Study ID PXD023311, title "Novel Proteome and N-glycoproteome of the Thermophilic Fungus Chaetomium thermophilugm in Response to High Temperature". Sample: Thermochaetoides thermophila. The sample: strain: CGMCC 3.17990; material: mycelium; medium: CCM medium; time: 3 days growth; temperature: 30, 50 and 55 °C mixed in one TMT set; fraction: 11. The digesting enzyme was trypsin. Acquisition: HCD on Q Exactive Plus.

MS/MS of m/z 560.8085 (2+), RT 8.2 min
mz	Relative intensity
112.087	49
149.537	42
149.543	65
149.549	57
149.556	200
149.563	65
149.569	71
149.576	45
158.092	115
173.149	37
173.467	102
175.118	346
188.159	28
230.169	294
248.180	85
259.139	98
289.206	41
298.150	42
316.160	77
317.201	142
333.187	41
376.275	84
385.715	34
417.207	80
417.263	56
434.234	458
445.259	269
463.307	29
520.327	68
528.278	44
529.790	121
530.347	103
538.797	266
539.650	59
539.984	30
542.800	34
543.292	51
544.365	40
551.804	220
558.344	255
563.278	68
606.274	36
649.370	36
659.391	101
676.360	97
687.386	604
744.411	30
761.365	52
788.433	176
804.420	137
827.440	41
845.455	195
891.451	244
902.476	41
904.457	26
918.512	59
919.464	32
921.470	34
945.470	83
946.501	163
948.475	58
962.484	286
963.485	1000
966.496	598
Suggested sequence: (tmt)-SQIETGTR (confidence 99%)
Modified residues: a TMT 6/10/11-plex tag on the N-terminus
Matched intensity: 50%
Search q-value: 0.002
Source protein: FAD-binding PCMH-type domain-containing protein (CTHT_0069200, G0SH96)
Position in protein: 591-598
Peptide ends: one end was not made by the enzyme
Assigned peaks: 112.09 immonium R-NH3; 158.09 y1-NH3; 175.12 y1; 230.17 tag ion; 259.14 y2-NH3; 289.21 a1; 316.16 y3-NH3; 317.20 b1; 333.19 y3; 417.21 y4-NH3; 417.26 a2; 434.23 y4; 445.26 b2; 530.35 a3; 551.80 p-H2O²⁺; 558.34 b3; 563.28 y5; 659.39 a4; 676.36 y6; 687.39 b4; 788.43 b5; 804.42 y7; 827.44 b6-H2O; 845.46 b6; 918.51 a7; 946.50 b7